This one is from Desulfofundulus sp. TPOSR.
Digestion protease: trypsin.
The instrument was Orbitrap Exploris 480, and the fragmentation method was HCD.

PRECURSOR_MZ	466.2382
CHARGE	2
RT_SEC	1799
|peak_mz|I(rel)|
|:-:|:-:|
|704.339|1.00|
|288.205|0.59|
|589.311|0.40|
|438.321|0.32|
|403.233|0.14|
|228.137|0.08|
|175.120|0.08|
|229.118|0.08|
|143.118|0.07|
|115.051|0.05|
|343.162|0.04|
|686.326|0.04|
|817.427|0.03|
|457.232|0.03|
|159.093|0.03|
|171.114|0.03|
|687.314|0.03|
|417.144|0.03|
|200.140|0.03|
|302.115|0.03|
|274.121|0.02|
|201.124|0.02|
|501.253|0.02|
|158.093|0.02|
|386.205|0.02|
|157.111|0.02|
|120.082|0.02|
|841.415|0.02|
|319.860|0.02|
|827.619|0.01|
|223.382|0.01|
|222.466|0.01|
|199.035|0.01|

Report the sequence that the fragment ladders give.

The neutral mass calculated from the precursor m/z 466.2382 and charge 2+ is 930.462 Da.

y ions read from the C-terminal end; the starting point is water plus a proton (19.018):
y1 175.120: +156.102 = R
y2 288.205: +113.085 = L/I
y3 403.233: +115.028 = D
y4 589.311: +186.078 = W
y5 704.339: +115.028 = D
y6 817.427: +113.088 = L/I
MH+ minus the last y ion: 114.04 = possibly N, or G + G

b series | from N-terminus | start H+ (1.007):
b ion 115.051: +114.044 = possibly N, or G + G
b ion 228.137: +113.086 = L/I
b ion 343.162: +115.025 = D

So far the sequence reads (114.044 Da)LDWDLR, with masses in place of the unread parts. Read L as L or I.

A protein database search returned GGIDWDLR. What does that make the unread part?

GG accounts for the 114.044 gap (calc. 114.043).
Its calculated mass is 930.456 Da, and the precursor gives 930.462.

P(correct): 0.99
Fragment assignments: [(115.051, "b2"), (143.118, "GI-CO internal"), (157.111, "y1-H2O"), (158.093, "y1-NH3"), (159.093, "W immonium"), (171.114, "GI internal"), (175.120, "y1"), (200.140, "a3"), (201.124, "ID-CO internal"), (228.137, "b3"), (229.118, "ID internal"), (274.121, "DW-CO internal"), (288.205, "y2"), (302.115, "DW internal"), (343.162, "b4"), (386.205, "y3-NH3"), (403.233, "y3"), (417.144, "DWD internal"), (457.232, "parent-H2O++"), (589.311, "y4"), (686.326, "y5-H2O"), (687.314, "y5-NH3"), (704.339, "y5"), (817.427, "y6")]